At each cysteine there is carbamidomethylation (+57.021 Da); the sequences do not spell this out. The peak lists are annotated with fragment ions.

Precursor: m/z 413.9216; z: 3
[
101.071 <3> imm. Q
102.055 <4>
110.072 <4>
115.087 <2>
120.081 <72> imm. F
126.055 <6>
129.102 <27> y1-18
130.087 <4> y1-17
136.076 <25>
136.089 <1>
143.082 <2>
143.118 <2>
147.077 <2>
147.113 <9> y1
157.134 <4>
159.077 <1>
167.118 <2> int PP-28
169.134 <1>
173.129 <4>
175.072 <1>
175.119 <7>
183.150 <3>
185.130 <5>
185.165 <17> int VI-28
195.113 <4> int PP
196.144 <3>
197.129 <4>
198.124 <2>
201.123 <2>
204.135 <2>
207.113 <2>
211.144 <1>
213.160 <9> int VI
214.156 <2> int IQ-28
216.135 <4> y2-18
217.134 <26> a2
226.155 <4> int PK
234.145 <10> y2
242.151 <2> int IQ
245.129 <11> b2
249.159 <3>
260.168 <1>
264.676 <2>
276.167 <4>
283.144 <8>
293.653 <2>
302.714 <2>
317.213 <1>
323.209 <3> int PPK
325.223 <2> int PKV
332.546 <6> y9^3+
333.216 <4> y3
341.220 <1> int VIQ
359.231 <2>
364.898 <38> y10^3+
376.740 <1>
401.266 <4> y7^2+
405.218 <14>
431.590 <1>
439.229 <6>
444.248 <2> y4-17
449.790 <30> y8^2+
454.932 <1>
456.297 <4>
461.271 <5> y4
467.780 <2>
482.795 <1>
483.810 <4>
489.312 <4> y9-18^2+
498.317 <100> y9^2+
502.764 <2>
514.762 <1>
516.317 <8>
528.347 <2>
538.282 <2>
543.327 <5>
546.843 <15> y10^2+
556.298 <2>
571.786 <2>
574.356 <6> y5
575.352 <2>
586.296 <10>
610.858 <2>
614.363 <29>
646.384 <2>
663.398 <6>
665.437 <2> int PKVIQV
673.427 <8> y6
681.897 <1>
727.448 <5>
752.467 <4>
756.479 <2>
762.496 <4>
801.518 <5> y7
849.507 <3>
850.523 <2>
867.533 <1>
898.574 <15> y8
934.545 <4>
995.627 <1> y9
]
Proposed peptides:
  FPPPKVIQVSK (99%)
Mods: none
Molecular formula: C60H98N14O14
Theoretical neutral mass: 1238.7387 Da
Matched intensity: 64%
Cleavages seen: 10 of 10
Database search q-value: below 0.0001
Stretches of unproven order: none

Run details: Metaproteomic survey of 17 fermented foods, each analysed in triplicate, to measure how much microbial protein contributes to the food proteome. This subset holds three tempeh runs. Recorded for this sample: material: tempeh; extract: SDS lysate, S-Trap tryptic peptides. Peptides were generated by digestion with trypsin. For these measurements the instrument was Orbitrap Exploris 480 and fragmentation was done by HCD.